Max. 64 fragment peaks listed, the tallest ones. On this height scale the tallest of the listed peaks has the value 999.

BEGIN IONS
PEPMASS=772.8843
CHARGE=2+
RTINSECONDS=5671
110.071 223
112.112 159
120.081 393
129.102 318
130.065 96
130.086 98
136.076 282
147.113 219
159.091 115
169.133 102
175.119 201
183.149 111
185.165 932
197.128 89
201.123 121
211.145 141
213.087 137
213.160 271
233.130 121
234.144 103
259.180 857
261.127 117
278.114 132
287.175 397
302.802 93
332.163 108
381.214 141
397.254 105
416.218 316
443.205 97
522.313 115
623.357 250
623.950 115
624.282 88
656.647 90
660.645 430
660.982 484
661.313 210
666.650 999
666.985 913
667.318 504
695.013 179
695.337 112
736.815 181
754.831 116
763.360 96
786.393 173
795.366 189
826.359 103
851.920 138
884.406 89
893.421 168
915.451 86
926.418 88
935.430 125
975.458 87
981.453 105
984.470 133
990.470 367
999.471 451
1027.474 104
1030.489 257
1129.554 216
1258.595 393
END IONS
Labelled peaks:
259.180  a2
287.175  b2
1258.595  y10
120.081  imm F
129.102  y1-H2O
416.218  b3
136.076  imm Y
1030.489  y8
623.357  y5
110.071  imm H
147.113  y1
1129.554  y9
397.254  y3
130.086  y1-NH3
915.451  y7
Best match: (+26)-FLEVDEYPEHIK
P(correct): 0.70
Observed mass: 1543.754 Da

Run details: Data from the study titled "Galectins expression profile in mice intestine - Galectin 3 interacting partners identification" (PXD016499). Sampled organism(s): Mus musculus. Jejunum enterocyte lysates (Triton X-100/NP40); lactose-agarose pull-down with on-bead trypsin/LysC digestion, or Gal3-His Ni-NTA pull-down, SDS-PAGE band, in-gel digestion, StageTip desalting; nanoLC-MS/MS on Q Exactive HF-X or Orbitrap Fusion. The sample: strain: C57BL/6; material: jejunum enterocytes. The sample was digested using trypsin. Fragmentation | HCD.